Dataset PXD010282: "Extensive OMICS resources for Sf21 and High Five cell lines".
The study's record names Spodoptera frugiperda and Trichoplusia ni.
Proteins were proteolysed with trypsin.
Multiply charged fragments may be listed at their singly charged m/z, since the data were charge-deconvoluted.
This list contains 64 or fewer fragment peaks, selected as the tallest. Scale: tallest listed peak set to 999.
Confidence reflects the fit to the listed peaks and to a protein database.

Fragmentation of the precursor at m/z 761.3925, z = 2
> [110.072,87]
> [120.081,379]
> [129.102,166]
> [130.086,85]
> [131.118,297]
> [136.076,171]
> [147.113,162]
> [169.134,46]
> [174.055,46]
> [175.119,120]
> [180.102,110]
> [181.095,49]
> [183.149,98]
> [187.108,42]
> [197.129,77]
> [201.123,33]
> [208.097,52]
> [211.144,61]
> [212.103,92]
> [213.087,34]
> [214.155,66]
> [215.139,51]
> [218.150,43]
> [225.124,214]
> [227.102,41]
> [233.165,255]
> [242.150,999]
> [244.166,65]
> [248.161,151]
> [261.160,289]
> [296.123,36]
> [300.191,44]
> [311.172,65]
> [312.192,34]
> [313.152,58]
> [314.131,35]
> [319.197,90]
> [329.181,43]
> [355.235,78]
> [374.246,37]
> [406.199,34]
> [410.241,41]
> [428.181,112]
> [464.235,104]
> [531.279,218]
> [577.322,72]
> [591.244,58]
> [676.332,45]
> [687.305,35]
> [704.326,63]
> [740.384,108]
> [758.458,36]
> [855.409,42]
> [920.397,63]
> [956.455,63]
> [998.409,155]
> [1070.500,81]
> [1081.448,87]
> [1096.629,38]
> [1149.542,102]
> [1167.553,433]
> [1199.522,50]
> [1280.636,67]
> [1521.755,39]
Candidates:
1. LQLPNTDYLTDTK: very strong, 99%
Modified residues: none | Calculated monoisotopic mass: 1520.7722 Da | Error: -1.2 ppm | Measured neutral mass: 1520.770 Da | Residues whose order the peaks leave open: L1-Q2, T10-D11
Annotation:
m/z 242.150: b2+
m/z 1167.553: y10+
m/z 225.124: b2-NH3+
m/z 136.076: Y immonium
m/z 129.102: y1-H2O+
m/z 147.113: y1+
m/z 248.161: y2+
m/z 428.181: internal PNTD
m/z 740.384: y6+
m/z 464.235: y4+
m/z 1149.542: y10-H2O+
m/z 183.149: internal LP-CO
m/z 212.103: internal PN
m/z 130.086: y1-NH3+
m/z 1070.500: y9+
m/z 355.235: b3+
m/z 197.129: internal LT-H2O
m/z 577.322: y5+
m/z 1280.636: y11+
m/z 214.155: a2+
m/z 956.455: y8+
m/z 704.326: internal PNTDYL
m/z 211.144: internal LP
m/z 591.244: internal PNTDY
m/z 313.152: internal PNT
m/z 215.139: internal LT
m/z 855.409: y7+